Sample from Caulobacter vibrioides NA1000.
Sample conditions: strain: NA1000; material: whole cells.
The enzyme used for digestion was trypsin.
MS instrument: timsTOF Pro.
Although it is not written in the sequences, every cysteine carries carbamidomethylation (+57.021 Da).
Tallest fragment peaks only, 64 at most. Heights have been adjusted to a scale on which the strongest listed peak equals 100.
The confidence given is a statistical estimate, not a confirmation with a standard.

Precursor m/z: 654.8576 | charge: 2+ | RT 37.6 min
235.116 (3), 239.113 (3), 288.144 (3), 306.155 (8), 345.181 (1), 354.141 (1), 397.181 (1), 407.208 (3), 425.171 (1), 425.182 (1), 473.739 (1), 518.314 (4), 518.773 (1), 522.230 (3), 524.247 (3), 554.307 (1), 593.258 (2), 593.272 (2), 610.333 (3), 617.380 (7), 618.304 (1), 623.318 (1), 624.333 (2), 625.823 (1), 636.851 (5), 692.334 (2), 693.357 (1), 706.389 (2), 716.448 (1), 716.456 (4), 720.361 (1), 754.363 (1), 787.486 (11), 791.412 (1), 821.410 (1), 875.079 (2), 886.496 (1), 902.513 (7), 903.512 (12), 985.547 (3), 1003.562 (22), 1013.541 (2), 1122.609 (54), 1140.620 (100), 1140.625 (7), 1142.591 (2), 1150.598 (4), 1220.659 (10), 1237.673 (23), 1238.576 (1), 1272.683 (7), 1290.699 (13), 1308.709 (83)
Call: APHTDAVVMLVR [very strong]
Modifications: none; Calculated monoisotopic mass: 1307.7020 Da; Cleavages seen: 8 of 11; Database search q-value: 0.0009; Protein match: non-specific protein-tyrosine kinase (CCNA_00163, A0A0H3C4L4); Organism: Caulobacter vibrioides; Peptide ends: one end was not made by the enzyme; Residues the ladder does not order: M9-R12
Peak assignments: 518.314 [y_4] | 617.380 [y_5] | 716.448 [y_6] | 787.486 [y_7] | 902.513 [y_8] | 1003.562 [y_9] | 1140.620 [y_10] | 1237.673 [y_11] | 306.155 [b_3] | 407.208 [b_4] | 522.230 [b_5] | 593.272 [b_6] | 692.334 [b_7] | 791.412 [b_8] | 985.547 [y_9-H2O] | 1122.609 [y_10-H2O] | 610.333 [y_11-H2O 2+] | 288.144 [b_3-H2O] | 1308.709 [precursor] | 239.113 [internal HT] | 354.141 [internal HTD]